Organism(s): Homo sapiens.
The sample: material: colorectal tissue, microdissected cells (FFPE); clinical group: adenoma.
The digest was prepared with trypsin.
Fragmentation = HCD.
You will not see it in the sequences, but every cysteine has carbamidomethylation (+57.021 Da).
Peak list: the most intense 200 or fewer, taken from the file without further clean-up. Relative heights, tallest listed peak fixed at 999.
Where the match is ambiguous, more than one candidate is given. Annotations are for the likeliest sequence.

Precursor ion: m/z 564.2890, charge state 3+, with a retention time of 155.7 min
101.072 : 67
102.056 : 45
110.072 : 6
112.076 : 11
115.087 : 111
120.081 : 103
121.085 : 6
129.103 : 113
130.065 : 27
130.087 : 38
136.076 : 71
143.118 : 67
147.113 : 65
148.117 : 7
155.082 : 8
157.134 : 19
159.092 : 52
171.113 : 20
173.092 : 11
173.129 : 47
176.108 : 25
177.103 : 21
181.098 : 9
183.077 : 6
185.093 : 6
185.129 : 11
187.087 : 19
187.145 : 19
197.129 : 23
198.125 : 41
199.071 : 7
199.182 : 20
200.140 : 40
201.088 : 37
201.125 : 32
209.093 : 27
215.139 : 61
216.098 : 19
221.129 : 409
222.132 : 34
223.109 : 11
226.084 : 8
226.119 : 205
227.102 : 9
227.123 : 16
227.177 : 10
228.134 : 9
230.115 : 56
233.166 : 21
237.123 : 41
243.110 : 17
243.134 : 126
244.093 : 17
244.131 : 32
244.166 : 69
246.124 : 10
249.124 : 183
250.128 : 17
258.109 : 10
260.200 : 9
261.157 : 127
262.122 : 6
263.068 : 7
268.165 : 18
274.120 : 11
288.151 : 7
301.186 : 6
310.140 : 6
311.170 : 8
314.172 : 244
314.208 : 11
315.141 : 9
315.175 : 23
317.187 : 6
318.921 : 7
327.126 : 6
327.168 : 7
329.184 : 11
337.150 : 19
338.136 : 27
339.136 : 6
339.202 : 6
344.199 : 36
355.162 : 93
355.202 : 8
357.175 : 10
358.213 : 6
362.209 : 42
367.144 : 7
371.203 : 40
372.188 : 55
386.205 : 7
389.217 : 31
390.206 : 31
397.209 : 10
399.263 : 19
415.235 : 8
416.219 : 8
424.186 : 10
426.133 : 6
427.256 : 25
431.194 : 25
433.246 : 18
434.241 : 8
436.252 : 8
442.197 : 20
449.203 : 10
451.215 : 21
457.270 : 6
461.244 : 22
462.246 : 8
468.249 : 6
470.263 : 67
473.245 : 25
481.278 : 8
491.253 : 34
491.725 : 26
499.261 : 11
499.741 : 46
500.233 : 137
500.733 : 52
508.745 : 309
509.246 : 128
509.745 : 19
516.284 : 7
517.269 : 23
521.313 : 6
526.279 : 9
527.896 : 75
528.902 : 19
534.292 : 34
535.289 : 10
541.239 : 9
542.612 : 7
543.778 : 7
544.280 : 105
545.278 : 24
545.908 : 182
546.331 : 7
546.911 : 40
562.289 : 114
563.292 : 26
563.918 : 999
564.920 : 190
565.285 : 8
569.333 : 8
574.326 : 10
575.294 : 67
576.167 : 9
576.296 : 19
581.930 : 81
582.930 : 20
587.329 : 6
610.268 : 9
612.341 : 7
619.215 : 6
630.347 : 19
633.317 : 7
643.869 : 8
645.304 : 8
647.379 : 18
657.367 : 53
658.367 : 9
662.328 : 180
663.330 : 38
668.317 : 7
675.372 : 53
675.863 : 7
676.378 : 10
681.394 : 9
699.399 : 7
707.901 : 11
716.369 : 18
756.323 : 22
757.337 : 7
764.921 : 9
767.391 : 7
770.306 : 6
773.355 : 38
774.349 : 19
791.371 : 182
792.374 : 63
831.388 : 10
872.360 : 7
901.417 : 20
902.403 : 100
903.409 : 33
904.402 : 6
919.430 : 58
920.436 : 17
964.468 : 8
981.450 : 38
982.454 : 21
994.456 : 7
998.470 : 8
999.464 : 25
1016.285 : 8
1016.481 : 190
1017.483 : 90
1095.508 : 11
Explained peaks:
147.113 y1 +K
261.157 y2 +N
389.217 y3 +Q
575.294 y4 +W
288.151 y4²⁺
662.328 y5 +S
791.371 y6 +E
919.430 y7 +Q
1016.481 y8 +P
508.745 y8²⁺
249.124 b2 +TF
362.209 b3 +L
491.253 b4 +E
562.289 b5 +A
675.372 b6 +L
129.103 y1-H2O
130.087 y1-NH3
244.131 y2-NH3
371.203 y3-H2O
372.188 y3-NH3
645.304 y5-NH3
773.355 y6-H2O
901.417 y7-H2O
902.403 y7-NH3
451.215 y7-H2O²⁺
998.470 y8-H2O
999.464 y8-NH3
499.741 y8-H2O²⁺
500.233 y8-NH3²⁺
344.199 b3-H2O
473.245 b4-H2O
544.280 b5-H2O
657.367 b6-H2O
221.129 a2
534.292 a5
647.379 a6
157.134 internal AL-CO
173.092 internal EA-CO
183.077 internal EA-H2O
185.129 internal AL
198.125 internal PQ-CO
201.088 internal EA
215.139 internal LE-CO
226.119 internal PQ
230.115 internal QE-CO
243.110 internal QN
243.134 internal LE
246.124 internal SW-CO
258.109 internal QE
274.120 internal SW
314.172 internal LEA
337.150 internal PQE-H2O
339.202 internal LPQ
355.162 internal PQE
390.206 internal FLE
427.256 internal LEAL
442.197 internal PQES
461.244 internal FLEA
468.249 internal LPQE
101.072 imm Q
102.056 imm E
120.081 imm F
159.092 imm W
121.085 imm F+i
148.117 y1+i
222.132 a2+i
227.123 internal PQ+i
250.128 b2+i
315.175 internal LEA+i
462.246 internal FLEA+i
500.733 y8-NH3²⁺+i
509.246 y8²⁺+i
509.745 y8²⁺+2i
545.278 b5-H2O+i
563.292 b5+i
576.296 y4+i
658.367 b6-H2O+i
663.330 y5+i
676.378 b6+i
792.374 y6+i
903.409 y7-NH3+i
920.436 y7+i
1017.483 y8+i
Interpretation: TFLEALPQESWQNK
Estimated confidence: 99%
Modified residues: none; Molecular formula: C77H115N19O24; Precursor error: +5.3 ppm; Share of listed intensity explained: 60%; Source protein: Caspase-10 (CASP10, Q92851); Neutral mass: 1689.845 Da; Order taken from the database: T1-F2